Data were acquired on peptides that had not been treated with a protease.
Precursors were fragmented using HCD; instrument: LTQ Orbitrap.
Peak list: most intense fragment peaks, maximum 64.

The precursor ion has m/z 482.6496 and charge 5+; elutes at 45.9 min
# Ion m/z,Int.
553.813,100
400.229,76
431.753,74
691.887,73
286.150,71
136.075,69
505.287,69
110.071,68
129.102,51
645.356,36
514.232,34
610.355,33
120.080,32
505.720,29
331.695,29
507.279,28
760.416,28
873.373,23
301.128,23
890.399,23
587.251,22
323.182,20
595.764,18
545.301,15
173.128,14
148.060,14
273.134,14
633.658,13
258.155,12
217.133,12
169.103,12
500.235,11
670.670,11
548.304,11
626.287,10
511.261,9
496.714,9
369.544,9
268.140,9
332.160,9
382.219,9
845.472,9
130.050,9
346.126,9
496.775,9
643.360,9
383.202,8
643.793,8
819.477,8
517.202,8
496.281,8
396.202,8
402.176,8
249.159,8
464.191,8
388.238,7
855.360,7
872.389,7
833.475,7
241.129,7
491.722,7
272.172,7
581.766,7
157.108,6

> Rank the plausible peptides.
REPQDTYHYLPFSLPHRRP - 99%

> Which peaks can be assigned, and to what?
* 110.07 = imm(H)
* 120.08 = imm(F)
* 136.08 = imm(Y)
* 258.16 = a2
* 268.14 = b2-H2O
* 272.17 = y2
* 273.13 = int(YH-CO)
* 286.15 = b2
* 301.13 = int(YH)
* 323.18 = y5-NH3 2+
* 331.70 = y5 2+
* 332.16 = int(PFS)
* 369.54 = y9 3+
* 383.20 = b3
* 388.24 = y6 2+
* 402.18 = int(TYH)
* 431.75 = y7 2+
* 464.19 = int(YHY)
* 496.28 = y8-H2O 2+
* 496.78 = y8-NH3 2+
* 505.29 = y8 2+
* 505.72 = b8-NH3 2+
* 507.28 = y12 3+
* 511.26 = b4
* 514.23 = b8 2+
* 517.20 = int(DTYH)
* 545.30 = y9-NH3 2+
* 548.30 = y4-NH3
* 553.81 = y9 2+
* 587.25 = b9-NH3 2+
* 595.76 = b9 2+
* 610.36 = y10 2+
* 626.29 = b5
* 633.66 = y15 3+
* 643.79 = b10-NH3 2+
* 645.36 = y5-NH3
* 691.89 = y11 2+
* 760.42 = y12 2+
* 845.47 = y7-NH3
* 872.39 = b7-H2O
* 873.37 = b7-NH3
* 890.40 = b7

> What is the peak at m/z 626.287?
That's b5 at m/z 626.287, in other words the first 5 residues (REPQD), charge 1+.

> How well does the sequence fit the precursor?
The calculated m/z is 482.6500, so the error is -0.9 ppm.